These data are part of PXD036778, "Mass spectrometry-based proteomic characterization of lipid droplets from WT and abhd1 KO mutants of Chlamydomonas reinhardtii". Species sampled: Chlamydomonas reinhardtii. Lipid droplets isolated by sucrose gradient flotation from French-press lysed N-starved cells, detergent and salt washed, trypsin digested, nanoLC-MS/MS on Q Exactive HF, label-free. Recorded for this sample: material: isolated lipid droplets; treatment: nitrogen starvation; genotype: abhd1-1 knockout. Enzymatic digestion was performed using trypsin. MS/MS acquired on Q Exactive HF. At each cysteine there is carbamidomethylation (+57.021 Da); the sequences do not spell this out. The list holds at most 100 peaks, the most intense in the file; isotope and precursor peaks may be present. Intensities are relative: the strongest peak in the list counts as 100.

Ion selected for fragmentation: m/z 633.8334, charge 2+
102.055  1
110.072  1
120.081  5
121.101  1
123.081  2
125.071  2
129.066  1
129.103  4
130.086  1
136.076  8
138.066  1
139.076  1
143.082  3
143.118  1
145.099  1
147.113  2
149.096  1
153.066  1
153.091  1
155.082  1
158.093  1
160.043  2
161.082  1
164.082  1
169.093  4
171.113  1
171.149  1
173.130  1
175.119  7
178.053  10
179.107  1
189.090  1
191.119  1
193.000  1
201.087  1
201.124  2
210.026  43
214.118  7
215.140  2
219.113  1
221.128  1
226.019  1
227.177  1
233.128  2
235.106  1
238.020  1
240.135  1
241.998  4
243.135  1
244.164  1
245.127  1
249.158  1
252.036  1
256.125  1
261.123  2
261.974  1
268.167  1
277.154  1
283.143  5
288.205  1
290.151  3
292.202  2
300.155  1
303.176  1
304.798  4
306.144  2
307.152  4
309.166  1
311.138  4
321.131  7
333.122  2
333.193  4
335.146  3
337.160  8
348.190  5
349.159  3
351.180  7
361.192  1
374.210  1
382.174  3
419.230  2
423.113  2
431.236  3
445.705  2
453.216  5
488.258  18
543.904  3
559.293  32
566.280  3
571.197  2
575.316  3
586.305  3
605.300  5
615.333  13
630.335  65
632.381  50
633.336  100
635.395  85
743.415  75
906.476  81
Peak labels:
175.119: y1 +R
431.236: y4 +AAN
488.258: y5 +G
559.293: y6 +A
630.335: y7 +A
743.415: y8 +L
906.476: y9 +Y
143.082: b2 +AA
214.118: b3 +A
361.192: b4 +F
158.093: y1-NH3
307.152: y7-NH3 2+
125.071: b2-H2O
333.193: a4
129.066: internal AG
191.119: internal AF-CO
219.113: internal AF
249.158: internal YL-CO
277.154: internal YL
283.143: internal FY-CO
290.151: internal AAF
311.138: internal FY
348.190: internal YLA
382.174: internal AFY
419.230: internal YLAA
453.216: internal AAFY
120.081: F immonium
136.076: Y immonium
Peptide call: AAAFYLAAGAANR (99%)
Precursor error: +0.5 ppm
Explained intensity: 45%
Cleavages seen: 9 of 12
Protein: Acyl-coenzyme A oxidase (CHLRE_16g687350v5, A0A2K3CUM5)
Organism: Chlamydomonas reinhardtii
Observed mass: 1265.652 Da
Order taken from the database: A10-N12